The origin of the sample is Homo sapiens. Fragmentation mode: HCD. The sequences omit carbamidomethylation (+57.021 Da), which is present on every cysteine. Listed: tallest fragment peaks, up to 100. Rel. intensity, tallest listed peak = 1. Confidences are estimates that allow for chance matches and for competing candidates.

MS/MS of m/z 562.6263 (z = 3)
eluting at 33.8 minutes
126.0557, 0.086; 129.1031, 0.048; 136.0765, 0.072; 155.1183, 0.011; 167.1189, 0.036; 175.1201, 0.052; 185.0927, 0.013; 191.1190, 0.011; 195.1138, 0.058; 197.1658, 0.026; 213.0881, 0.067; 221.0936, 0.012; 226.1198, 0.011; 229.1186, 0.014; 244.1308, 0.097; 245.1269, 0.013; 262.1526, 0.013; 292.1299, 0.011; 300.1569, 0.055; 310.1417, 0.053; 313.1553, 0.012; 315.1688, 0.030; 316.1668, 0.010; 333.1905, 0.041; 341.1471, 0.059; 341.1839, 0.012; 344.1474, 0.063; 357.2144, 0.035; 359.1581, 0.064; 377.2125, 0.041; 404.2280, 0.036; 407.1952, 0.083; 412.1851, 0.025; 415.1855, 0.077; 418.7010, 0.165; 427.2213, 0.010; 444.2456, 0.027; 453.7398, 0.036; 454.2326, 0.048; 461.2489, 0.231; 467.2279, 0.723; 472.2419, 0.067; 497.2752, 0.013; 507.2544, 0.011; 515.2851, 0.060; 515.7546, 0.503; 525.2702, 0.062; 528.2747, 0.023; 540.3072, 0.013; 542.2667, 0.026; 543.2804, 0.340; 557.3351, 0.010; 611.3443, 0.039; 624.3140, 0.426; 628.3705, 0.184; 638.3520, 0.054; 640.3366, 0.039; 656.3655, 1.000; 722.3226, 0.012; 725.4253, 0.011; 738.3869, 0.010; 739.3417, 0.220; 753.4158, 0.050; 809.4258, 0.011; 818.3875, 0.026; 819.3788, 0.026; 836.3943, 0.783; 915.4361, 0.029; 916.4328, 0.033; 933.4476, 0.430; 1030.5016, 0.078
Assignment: KDDLAIPPPDYGAASR [99%]
Modified residues: none | Formula: C74H116N20O25 | Error: +8.9 ppm | Bonds covered: 14 of 15 | Species: Homo sapiens | Observed mass: 1684.857 Da | Order not shown by the fragments: K1-D2
Ions assigned: 175.12 y1, 262.15 y2, 333.19 y3, 404.23 y4, 461.25 y5, 624.31 y6, 739.34 y7, 836.39 y8, 418.70 y8++, 933.45 y9, 467.23 y9++, 1030.50 y10, 515.75 y10++, 244.13 b2, 359.16 b3, 472.24 b4, 543.28 b5, 656.37 b6, 753.42 b7, 377.21 b7++, 245.13 y2-NH3, 316.17 y3-NH3, 818.39 y8-H2O, 915.44 y9-H2O, 226.12 b2-H2O, 341.15 b3-H2O, 454.23 b4-H2O, 525.27 b5-H2O, 638.35 b6-H2O, 444.25 a4, 515.29 a5, 628.37 a6, 725.43 a7, 167.12 PP-CO internal, 185.09 PD-CO internal, 195.11 PP internal, 213.09 PD internal, 221.09 YG internal, 229.12 DL internal, 292.13 YGA internal, 300.16 DLA internal, 310.14 PPD internal, 344.15 DDL internal, 407.20 PPPD internal, 415.19 DDLA internal, 136.08 Y immonium, 916.43 y9-H2O M+1